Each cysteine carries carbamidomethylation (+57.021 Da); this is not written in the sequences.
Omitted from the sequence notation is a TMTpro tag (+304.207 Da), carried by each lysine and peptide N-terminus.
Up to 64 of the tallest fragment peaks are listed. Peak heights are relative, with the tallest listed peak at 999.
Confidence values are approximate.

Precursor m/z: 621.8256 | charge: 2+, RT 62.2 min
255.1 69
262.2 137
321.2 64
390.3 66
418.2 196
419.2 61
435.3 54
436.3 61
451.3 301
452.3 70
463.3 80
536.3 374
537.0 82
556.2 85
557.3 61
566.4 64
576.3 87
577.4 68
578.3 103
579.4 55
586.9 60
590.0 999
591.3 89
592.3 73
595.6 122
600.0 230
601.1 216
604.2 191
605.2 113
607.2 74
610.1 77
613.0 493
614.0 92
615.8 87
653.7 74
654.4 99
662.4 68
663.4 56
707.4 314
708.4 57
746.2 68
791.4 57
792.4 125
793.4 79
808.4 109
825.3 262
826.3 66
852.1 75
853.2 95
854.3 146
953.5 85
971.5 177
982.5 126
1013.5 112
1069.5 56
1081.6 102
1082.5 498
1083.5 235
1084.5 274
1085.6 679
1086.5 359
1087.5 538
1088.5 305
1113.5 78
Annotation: 255.1 y(2)-17, 390.3 a(1), 418.2 b(1) or y(3)-17, 435.3 y(3), 536.3 y(4), 578.3 b(2), 613.0 parent-18(2+), 707.4 b(3), 708.4 b(3) M+1, 791.4 b(4)-17, 808.4 b(4), 825.3 y(6), 826.3 y(6) M+1, 953.5 b(5)-18, 971.5 b(5)
Peptide candidates:
1) ICETYPR, 95%
PTMs: only the fixed ones | Chemical formula: C48[13C]7H88N12[15N]2O16S | Monoisotopic mass: 1241.6399 Da | Intensity explained: 24% | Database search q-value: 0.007 | Taxon: Homo sapiens | Precursor neutral mass: 1241.637 Da

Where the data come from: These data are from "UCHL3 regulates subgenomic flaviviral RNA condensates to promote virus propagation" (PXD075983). The specimen is from Homo sapiens. The sample: strain: HEK293; material: streptavidin pulldown of cell lysate; extract: biotinylated proteins (BASU proximity labelling, streptavidin enrichment); mixed conditions: ZIKV sfRNA-BoxB or control RNA motif, Zika virus or mock infection. The proteins had been digested by trypsin. The peptide ions were fragmented by CID; the mass spectrometer was Q Exactive HF. Fragment m/z values are accurate only to about 0.5.